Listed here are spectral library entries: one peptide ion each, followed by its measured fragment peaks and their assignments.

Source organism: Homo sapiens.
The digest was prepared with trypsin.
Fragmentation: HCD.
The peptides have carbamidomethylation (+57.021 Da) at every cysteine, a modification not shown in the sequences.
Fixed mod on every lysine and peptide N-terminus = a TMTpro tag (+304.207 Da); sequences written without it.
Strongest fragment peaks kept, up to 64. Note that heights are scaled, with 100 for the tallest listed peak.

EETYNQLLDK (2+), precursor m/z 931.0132
110.0713 36
136.0756 19 immonium Y
175.1188 29
179.1708 8
183.1125 6
209.0952 7
227.7507 28
230.1721 50
232.1787 16
233.1817 18
241.0821 8
243.1093 7 internal NQ
258.1085 6
259.0923 11
272.1715 10
305.2150 47 whole tag
323.2253 14
376.2534 8
388.2893 21
406.2644 11 a1+
434.2588 48 b1+
451.3223 100 y1+
489.3385 7
535.3073 10 a2+
563.3008 46 b2+
566.3478 46 y2+
618.3773 13
646.3375 13 b3-H2O+
664.3475 51 b3+
665.3600 7
667.3981 7
679.4317 52 y3+
747.4243 14
773.3491 8
792.5176 30 y4+
799.4181 16 a4+
827.4091 35 b4+
876.4670 16
913.4708 9
920.5759 15 y5+
922.0077 8 precursor-H2O++
941.4521 40 b5+
957.4242 68
958.4811 9
1005.5067 29
1034.6183 18 y6+
1041.5178 13 a6+
1069.5112 63 b6+
1165.5679 10 b7-NH3+
1182.5984 45 b7+
1197.6779 11 y7+
1253.5874 7
1295.6776 15 b8+
1298.7291 7 y8+
1393.6843 12 b9-NH3+
1410.7129 42 b9+
1427.7627 11 y9+
1682.8646 16
1687.8987 8
1698.9047 11
1699.8811 15
1700.8774 38
1703.8907 18
1704.8861 23
Conf.: confident

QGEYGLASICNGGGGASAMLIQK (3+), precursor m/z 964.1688
110.0713 13
136.0755 18 immonium Y
175.1188 13
230.1711 16
233.1804 7
254.1504 6
290.1165 7 internal SAM
305.2150 20 whole tag
323.2264 7
333.0858 7
374.2136 6
388.2892 12
390.1075 6
420.2148 18
433.2744 21 b1+
450.3178 7
451.3212 89 y1+
475.3210 6
476.7571 13
484.1775 6
490.2972 7 b2+
512.2751 8
522.3577 6
546.7846 6
548.3747 12
561.3708 12 y2-H2O+
562.3533 25 y2-NH3+
575.1868 7
578.3803 7
579.3793 100 y2+
591.3399 7 a3+
619.3380 44 b3+
623.3936 8
644.2079 10
662.2178 6
692.4637 73 y3+
715.2455 6
736.4823 7
748.4191 6
754.4044 7 a4+
782.4014 36 b4+
802.4747 7
805.5472 43 y4+
838.4227 8
839.4226 95 b5+
924.5135 17 a6+
928.4685 9
936.5914 26 y5+
946.5419 9
951.5121 6
952.5064 71 b6+
995.5518 6 a7+
1007.6250 15 y6+
1022.5447 10
1023.5435 76 b7+
1092.5645 51 b8-H2O+
1094.6598 18 y7+
1110.5750 54 b8+
1195.6642 7 a9+
1205.6486 34 b9-H2O+
1223.6598 31 b9+
1383.6908 17 b10+
1498.7161 6
1668.8412 7
Conf.: fairly confident

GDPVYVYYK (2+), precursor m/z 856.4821
110.0712 9
115.0866 2
120.0808 3
136.0754 12 immonium Y
169.1335 4 internal PV-CO
175.1186 7
197.1280 6 internal PV
209.0954 3
227.7513 5
230.1711 20
232.1783 4
233.1806 10
235.1434 2 internal VY-CO
258.0908 2
263.1390 5 internal VY
288.2032 2
305.2153 15 whole tag
323.2257 3
360.1911 11 internal PVY
362.2372 9 b1+
388.2898 6
405.2800 5
419.2583 2
426.2025 2 internal YVY
431.2636 3
433.2725 3
447.1659 2
451.3207 38 y1+
459.2600 7 internal PVYV
476.2610 4
477.2635 100 b2+
574.3176 7 b3+
614.3835 31 y2+
622.3238 6 internal PVYVY
645.3889 15 a4+
673.3835 33 b4+
696.3895 3
776.4206 3
777.4468 32 y3+
808.4518 11 a5+
836.4467 37 b5+
876.5171 15 y4+
889.5005 2
907.5269 5 a6+
931.4869 3
935.5160 26 b6+
938.4439 2
1006.5350 2
1039.5803 14 y5+
1070.5818 3 a7+
1075.5515 3
1076.5548 4
1077.7380 2
1078.5634 3
1080.5769 3 b7-H2O+
1098.5769 11 b7+
1235.6985 22 y7+
1261.6420 3 b8+
1407.7467 2
1549.8336 2
1550.8308 7
1551.8141 8
1554.8291 7
1556.8385 9
Conf.: confident

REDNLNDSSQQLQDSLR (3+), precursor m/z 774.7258
112.0870 6 immonium R-NH3
158.0923 12 y1-NH3+
173.1283 7
175.1188 64 y1+
271.1762 7 y2-NH3+
288.2027 8 y2+
317.2048 10
353.1976 70 b3++
375.2348 100 y3+
410.2184 15 b4++
452.7631 15
490.2617 22 y4+
523.7814 15 b6++
545.3022 7
549.2623 6
550.2650 7
581.2947 82 b7++
601.2932 10 y5-NH3+
618.3193 33 y5+
624.8109 18 b8++
659.3234 9 b9-H2O++
668.3268 16 b9++
676.8403 9
688.3599 10 b3-NH3+
705.3862 13 b3+
718.3592 11
723.3501 7 b10-H2O++
723.8484 8 b10-NH3++
731.4035 44 y6+
732.3451 24
732.8563 14
740.8687 12
768.7205 10 precursor-H2O+++
769.0506 31 precursor-NH3+++
782.3869 10
787.8727 8 b11-NH3++
796.3848 30 b11++
802.4017 26 b4-NH3+
819.4272 7 b4+
842.4361 17 y7-NH3+
852.9269 8 b12++
859.4621 32 y7+
915.4905 7 b5-NH3+
970.4941 14 y8-NH3+
974.4709 9 b14++
987.5238 19 y8+
1000.4468 11
1004.4518 8
1005.4553 9
1006.4610 12
1072.0052 8
1072.5026 17
1074.5428 35
1075.0101 19
1080.5175 12
1081.0154 38
1083.5210 51
1144.5609 11 b7-NH3+
1161.5837 96 b7+
1276.6107 18 y11+
1373.6262 7 y12-NH3+
1390.6530 17 y12+
1600.7596 7 y14-NH3+
1617.7802 24 y14+
Conf.: confident

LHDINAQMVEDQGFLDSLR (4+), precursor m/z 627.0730
110.0711 31 immonium H
120.0805 77 immonium F
136.0752 12
158.0917 7 y1-NH3+
175.1184 24 y1+
177.1019 7
186.0868 4 internal NA
201.1226 9 internal SL
203.1206 4 internal MV-CO
213.0862 4
226.0820 5
227.0652 11
229.1182 9 internal DI
230.1711 5
231.1162 4 internal MV
244.0924 9 internal DQ
271.1758 5 y2-NH3+
278.1829 8 b2++
288.2016 5 y2+
305.2154 9 whole tag
323.2254 6
335.6960 43 b3++
375.2340 46 y3+
378.2424 9
388.2874 4
392.2382 19 b4++
418.2990 14 b1+
435.2626 6
449.2594 68 b5++
451.3199 22
466.7446 4
470.7801 5
473.2362 4 y4-NH3+
484.2787 4
484.7776 82 b6++
490.2598 33 y4+
493.2912 44
508.3404 7
534.8085 14
535.3091 15
540.2953 14 b7-NH3++
548.3044 4
548.7508 4
548.8058 100 b7++
555.3573 10 b2+
568.8081 5
600.8318 5
603.3432 44 y5+
613.3606 4
614.3253 23 b8++
664.3636 6
670.3841 18 b3+
704.3876 5
705.3917 5
750.4113 21 y6+
783.4699 11 b4+
807.4316 46 y7+
897.5172 9 b5+
918.4634 13 y16++
935.4894 8 y8+
968.5453 9 b6+
1050.5186 6 y9+
1096.5931 6 b7+
1179.5586 7 y10+
Conf.: confident

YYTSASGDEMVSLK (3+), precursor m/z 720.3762
110.0714 6
120.0808 25
136.0756 10 immonium Y
145.0606 8 internal SG
159.0764 6 internal SA
173.0556 10 internal GD
173.1285 7
175.1189 12
198.0873 5 internal ASG-H2O
203.1210 9
216.0977 7 internal ASG
217.0821 5 internal DE-CO
230.1719 7
233.1809 5
245.0768 19 internal DE
260.0878 25 internal SGD
302.0982 11 internal GDE
305.2163 11 whole tag
331.1230 7 internal ASGD
362.2375 9
378.2231 7
387.2322 5
388.2902 6
389.1293 9 internal SGDE
392.2050 23
401.2099 14
436.7285 15
451.3217 90 y1+
468.2795 29 b1+
475.3218 14
480.2439 6
489.2489 5
508.7551 5
564.4055 38 y2+
566.2698 7
589.3640 19
630.7891 5
631.3438 31 b2+
649.3068 15
651.4374 100 y3+
672.3996 5
690.4128 9
714.3801 9 y11++
732.3904 39 b3+
750.5056 31 y4+
773.4448 6
777.3657 13
791.4587 7
801.4111 29 b4-H2O+
819.4217 36 b4+
862.4659 7 a5+
872.4473 15 b5-H2O+
881.5446 5 y5+
890.4571 56 b5+
905.5020 10
977.4919 19 b6+
1019.4904 5
1020.4947 6
1034.5116 9 b7+
1106.5237 8
1107.5287 12
1149.5388 25 b8+
1278.5815 31 b9+
1409.6276 5 b10+
Conf.: confident